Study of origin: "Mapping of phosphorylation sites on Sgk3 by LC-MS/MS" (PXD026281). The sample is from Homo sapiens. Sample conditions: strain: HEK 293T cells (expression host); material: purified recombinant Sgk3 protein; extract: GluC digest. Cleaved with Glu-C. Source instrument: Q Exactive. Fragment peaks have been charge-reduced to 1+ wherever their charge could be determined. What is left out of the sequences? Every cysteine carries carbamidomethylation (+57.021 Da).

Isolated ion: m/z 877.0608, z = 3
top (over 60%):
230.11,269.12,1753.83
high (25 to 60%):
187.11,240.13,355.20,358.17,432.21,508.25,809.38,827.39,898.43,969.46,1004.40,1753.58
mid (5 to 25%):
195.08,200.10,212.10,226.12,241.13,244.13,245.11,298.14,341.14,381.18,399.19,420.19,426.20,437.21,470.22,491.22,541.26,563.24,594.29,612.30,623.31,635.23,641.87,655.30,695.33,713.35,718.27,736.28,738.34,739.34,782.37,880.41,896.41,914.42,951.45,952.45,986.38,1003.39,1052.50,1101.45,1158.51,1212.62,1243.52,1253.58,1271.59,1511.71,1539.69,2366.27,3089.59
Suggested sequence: TQQPEATAAATSNPSSM[Oxidation]TDTPGNPAAP
How sure: very likely, 90%
Elemental formula: C106H169N31O45S
Error: -0.1 ppm
Explained intensity: 58%
Protein: BAG family molecular chaperone regulator 3 (BAG3, O95817)
Residues: 549-575
Precursor neutral mass: 2628.161 Da
Fragment annotation: 187.11 y2; 212.10 b2-H2O; 226.12 ATA-H2O internal; 230.11 b2; 240.13 y3-H2O; 244.13 ATA internal; 269.12 PGN internal; 298.14 PEA internal; 341.14 b3-NH3; 355.20 y4; 358.17 b3; 399.19 PEAT internal; 426.20 QPEA internal; 437.21 b4-H2O; 470.22 PEATA internal; 508.25 PGNPAA internal; 541.26 PEATAA internal; 623.31 y7; 635.23 PSSM[Oxidation]TD internal; 655.30 b6; 738.34 b7-H2O; 809.38 b8-H2O; 827.39 b8; 880.41 b9-H2O; 898.43 b9; 951.45 b10-H2O; 969.46 b10; 1052.50 b11-H2O; 1243.52 y13-H2O; 1253.58 b13-H2O; 1271.59 b13